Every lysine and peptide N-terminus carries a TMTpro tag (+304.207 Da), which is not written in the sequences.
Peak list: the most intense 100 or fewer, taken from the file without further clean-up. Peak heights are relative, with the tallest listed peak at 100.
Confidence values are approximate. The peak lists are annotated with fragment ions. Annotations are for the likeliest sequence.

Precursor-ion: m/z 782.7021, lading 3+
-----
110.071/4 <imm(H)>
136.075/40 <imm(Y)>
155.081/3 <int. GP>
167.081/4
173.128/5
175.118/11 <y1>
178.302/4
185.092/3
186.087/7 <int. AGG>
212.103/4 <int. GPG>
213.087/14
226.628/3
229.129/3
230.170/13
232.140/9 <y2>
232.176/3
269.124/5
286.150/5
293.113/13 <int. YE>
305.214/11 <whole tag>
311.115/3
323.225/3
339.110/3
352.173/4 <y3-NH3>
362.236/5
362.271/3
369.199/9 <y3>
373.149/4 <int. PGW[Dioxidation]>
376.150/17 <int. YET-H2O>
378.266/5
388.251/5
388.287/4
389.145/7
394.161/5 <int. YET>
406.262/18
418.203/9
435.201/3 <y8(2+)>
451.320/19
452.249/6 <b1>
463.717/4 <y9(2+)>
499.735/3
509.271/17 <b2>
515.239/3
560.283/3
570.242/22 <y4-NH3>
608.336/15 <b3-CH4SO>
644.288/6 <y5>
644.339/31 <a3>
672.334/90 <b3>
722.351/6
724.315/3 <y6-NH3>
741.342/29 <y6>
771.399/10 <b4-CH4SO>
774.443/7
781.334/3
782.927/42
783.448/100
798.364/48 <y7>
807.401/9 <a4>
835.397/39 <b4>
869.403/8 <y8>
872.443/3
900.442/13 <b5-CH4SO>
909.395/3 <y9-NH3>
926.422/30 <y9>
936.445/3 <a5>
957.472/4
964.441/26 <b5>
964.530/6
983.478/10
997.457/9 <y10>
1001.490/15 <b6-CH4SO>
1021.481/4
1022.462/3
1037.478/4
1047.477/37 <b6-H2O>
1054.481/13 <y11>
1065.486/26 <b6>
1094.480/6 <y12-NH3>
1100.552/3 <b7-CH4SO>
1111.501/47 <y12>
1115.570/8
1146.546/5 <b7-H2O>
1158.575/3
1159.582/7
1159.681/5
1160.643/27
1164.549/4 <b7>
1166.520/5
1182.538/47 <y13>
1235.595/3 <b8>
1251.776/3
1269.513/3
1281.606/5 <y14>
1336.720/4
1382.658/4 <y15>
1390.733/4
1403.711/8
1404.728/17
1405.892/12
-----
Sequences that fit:
#1 M[Oxidation]GYYETVAGGAGAGPGW[Dioxidation]HGR (confidence 0.90)
Precursor error: +1.1 ppm
Intensity explained: 63%
Bond coverage: 18 of 19
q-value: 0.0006
Taxon: Mus musculus
Order taken from the database: G16-W17

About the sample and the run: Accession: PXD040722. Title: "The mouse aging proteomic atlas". The sample was prepared from Mus musculus. Experimental condition: strain: C57BL/6J; genotype: wild type; mixed in run: ages 6, 15, 24 and 30 months. Protease used: trypsin. Spectrometer: Orbitrap Fusion Lumos.